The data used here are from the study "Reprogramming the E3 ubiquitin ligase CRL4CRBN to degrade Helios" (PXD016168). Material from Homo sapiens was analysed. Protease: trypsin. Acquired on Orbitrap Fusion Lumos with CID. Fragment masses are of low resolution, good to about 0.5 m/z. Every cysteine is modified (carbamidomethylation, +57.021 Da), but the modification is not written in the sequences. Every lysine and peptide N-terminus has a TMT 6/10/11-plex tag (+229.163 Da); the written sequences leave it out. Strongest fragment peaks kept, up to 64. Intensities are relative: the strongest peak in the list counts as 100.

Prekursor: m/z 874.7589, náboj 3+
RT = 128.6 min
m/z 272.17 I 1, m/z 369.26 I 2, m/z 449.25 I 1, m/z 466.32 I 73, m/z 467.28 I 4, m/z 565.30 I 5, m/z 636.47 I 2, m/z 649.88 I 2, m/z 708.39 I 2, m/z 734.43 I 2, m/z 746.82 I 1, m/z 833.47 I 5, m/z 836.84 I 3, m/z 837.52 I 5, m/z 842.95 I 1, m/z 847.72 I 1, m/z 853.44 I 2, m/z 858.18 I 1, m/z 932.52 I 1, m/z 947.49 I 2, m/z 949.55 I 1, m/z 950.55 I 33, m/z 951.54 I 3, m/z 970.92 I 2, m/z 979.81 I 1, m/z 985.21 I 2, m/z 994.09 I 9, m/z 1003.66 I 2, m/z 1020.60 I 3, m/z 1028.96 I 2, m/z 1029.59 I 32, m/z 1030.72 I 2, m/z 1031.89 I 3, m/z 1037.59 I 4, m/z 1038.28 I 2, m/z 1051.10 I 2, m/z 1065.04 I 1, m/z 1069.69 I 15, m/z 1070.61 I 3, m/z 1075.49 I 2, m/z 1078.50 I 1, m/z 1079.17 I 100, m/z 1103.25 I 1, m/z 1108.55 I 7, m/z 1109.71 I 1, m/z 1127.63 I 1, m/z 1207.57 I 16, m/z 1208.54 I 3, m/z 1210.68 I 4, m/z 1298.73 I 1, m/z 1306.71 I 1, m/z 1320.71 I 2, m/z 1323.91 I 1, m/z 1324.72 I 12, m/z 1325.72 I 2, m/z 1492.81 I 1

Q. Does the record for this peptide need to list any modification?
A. None to report.

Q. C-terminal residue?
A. Arginine, written R.

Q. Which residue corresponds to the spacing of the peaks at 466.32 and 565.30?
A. The gap is 98.98, which matches valine (V), residue mass 99.07.

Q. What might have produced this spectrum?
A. EEGYELPYNPATDDYAVPPPR (very strong)

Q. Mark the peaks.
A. 466.32 is y4, 565.30 is y5, 1029.59 is y9, 1298.73 is y12, 836.84 is y15(2+), 708.39 is b4, 837.52 is b5, 950.55 is b6, 1210.68 is b8, 1324.72 is b9, 1492.81 is b11, 994.09 is b15(2+), 1079.17 is b17(2+), 1020.60 is b16-H2O(2+), 467.28 is y4 M+1, 951.54 is b6 M+1, 1030.72 is y9 M+1, 1325.72 is b9 M+1

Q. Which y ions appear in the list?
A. y4, y5, y9, y12 and y15.

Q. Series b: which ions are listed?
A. b4, b5, b6, b8, b9, b11, b15 and b17.

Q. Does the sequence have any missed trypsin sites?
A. Zero missed sites.

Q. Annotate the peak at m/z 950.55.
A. m/z 950.55 is labelled b6, which refers to the first 6 residues (EEGYEL), charge 1+.